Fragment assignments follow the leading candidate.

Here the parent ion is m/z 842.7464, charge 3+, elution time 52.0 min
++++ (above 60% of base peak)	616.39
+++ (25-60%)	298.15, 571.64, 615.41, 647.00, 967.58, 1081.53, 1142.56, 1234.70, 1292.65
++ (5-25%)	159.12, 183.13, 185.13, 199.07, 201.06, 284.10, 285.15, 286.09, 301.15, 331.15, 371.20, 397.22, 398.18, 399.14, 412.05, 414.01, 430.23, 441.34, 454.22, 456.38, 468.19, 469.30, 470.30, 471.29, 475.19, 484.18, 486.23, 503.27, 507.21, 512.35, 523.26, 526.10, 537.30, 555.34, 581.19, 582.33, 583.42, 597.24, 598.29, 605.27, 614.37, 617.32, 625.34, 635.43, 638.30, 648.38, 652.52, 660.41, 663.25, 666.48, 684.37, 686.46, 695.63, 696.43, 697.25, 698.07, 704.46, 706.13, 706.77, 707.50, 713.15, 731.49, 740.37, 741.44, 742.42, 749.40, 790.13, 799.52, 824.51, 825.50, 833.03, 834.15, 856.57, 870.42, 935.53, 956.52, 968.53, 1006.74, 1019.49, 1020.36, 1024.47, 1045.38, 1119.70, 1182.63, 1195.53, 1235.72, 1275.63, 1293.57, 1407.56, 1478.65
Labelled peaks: 185.13 is y1, 298.15 is y2, 555.34 is y4, 684.37 is y5, 741.44 is y6, 371.20 is y6(2+), 870.42 is y7, 967.58 is y8, 1024.47 is y9, 1081.53 is y10, 598.29 is y11(2+), 1292.65 is y12, 647.00 is y12(2+), 1407.56 is y13, 704.46 is y13(2+), 1478.65 is y14, 183.13 is b3(2+), 507.21 is b5, 635.43 is b6, 749.40 is b7, 935.53 is b8, 468.19 is b8(2+), 1119.70 is b10, 1234.70 is b11, 666.48 is b12(2+), 537.30 is y4-18, 1275.63 is y12-17, 1195.53 is y11 or y22(2+), 159.12 is immonium W, 742.42 is y6 isotope, 968.53 is y8 isotope, 1235.72 is b11 isotope, 1293.57 is y12 isotope
Ranking:
1) K[+8.0142]IDAAQNWLADPNGGPEGEEQIR[+10.0083] [confident, 99%]
Intensity explained: 37% | Bonds covered: 18 of 22 | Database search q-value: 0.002 | Protein's organism: Homo sapiens | Precursor neutral mass: 2525.217 Da

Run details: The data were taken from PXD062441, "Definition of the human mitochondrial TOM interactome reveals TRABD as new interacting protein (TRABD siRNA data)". Source organism: Homo sapiens. Sample details: strain: HEK293 Flp-In T-REx; material: whole cell lysate; medium: SILAC DMEM high glucose with 10% dialyzed FBS; time: 72 h after siRNA transfection; silac mix: TRABD siRNA versus non-targeting siRNA. The digesting enzyme was trypsin. MS instrument: Orbitrap Ascend | fragmentation: HCD. Fragments were measured at unit resolution, so match them within 0.5 m/z.